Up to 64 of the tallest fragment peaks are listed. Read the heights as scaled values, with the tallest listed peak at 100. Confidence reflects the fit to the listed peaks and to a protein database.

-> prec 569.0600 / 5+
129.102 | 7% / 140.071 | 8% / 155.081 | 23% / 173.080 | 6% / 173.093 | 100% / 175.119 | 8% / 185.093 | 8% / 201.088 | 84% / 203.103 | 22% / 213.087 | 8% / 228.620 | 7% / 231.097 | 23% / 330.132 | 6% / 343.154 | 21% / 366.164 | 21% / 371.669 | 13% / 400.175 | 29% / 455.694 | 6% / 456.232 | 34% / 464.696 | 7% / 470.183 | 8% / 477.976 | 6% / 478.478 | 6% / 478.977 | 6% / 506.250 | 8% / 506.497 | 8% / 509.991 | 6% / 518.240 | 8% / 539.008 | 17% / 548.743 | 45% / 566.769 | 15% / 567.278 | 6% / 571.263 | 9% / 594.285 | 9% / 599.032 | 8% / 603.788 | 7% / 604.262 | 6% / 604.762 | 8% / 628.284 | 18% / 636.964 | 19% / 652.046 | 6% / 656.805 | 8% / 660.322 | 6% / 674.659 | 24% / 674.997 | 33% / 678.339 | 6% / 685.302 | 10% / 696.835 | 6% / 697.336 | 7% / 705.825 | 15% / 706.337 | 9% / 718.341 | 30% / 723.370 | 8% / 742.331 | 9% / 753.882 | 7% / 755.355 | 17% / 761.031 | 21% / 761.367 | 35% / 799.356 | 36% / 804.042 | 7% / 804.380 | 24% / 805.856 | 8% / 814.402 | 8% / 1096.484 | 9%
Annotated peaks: 175.119: y1 +R; 456.232: y4 +GSH; 228.620: y4 2+; 571.263: y5 +D; 628.284: y6 +G; 685.302: y7 +G; 343.154: y7 2+; 742.331: y8 +G; 371.669: y8 2+; 799.356: y9 +G; 400.175: y9 2+; 464.696: y10 2+ +E; 1096.484: y12 +PA; 548.743: y12 2+; 366.164: y12 3+; 705.825: y15 2+ +GKE; 805.856: y17 2+ +EA; 455.694: y10-H2O 2+; 604.262: y13-H2O 2+; 604.762: y13-H2O 2+ 13C
Hits:
1) (ac)-AEETEQMIEKEAGKEPAEGGGGDGSHR, 0.75
2) AEETEQMIEK(ac)EAGKEPAEGGGGDGSHR, 0.10
Source protein: Synaptic vesicle membrane protein VAT-1 homolog-like (VAT1L, Q9HCJ6) | Protein's organism: Homo sapiens

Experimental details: Origin (species): Homo sapiens. The digesting enzyme was trypsin. The experiment used HCD for fragmentation.